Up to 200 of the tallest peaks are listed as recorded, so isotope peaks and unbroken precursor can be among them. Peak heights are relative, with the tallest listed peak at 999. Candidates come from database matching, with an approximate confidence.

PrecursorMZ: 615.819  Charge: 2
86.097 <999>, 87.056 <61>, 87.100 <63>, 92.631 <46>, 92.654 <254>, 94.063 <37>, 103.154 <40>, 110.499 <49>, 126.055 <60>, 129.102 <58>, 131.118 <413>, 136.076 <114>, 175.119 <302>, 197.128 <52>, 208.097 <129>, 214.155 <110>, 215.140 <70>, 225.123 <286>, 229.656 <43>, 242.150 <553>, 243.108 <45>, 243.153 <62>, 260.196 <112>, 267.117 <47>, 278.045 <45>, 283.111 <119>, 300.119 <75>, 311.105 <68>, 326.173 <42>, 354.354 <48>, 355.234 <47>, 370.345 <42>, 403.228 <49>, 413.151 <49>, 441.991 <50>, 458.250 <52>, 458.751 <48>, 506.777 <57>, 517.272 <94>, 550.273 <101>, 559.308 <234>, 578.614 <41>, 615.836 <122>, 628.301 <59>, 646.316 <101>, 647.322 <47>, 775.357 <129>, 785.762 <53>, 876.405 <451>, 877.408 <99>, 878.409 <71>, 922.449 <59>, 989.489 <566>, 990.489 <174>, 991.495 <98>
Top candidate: LQLTEENLDR
Est. probability: 99%
Modified residues: none
Monoisotopic mass: 1229.6252 Da
Matched intensity: 64%
Cleavages seen: 7 of 9
From protein: Tropomyosin alpha-3 chain-like (LOC115581997, A0A671UX99)
Species: Sparus aurata
Precursor neutral mass: 1229.623 Da
Order not fixed by the main ion series: L1-Q2, L8-D9
Peaks accounted for: [(86.097, "imm L/I"), (989.489, "y(8)"), (242.150, "b(2)"), (876.405, "y(7)"), (175.119, "y(1)"), (225.123, "b(2)-NH3"), (990.489, "y(8) iso1"), (775.357, "y(6)"), (214.155, "a(2)"), (550.273, "y(9)-H2O^2+"), (646.316, "y(5)"), (877.408, "y(7) iso1"), (991.495, "y(8) iso2"), (517.272, "y(4)"), (878.409, "y(7) iso2"), (215.140, "internal LT"), (87.100, "imm L/I iso1"), (243.153, "b(2) iso1"), (87.056, "imm N"), (628.301, "y(5)-H2O"), (197.128, "internal LT-H2O"), (403.228, "y(3)"), (355.234, "b(3)"), (647.322, "y(5) iso1")]

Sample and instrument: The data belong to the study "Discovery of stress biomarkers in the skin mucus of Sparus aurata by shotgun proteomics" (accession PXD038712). Sample organism: Sparus aurata. Sample conditions: material: skin mucus; treatment: hypoxia. The protease here was trypsin. Acquired on Q Exactive.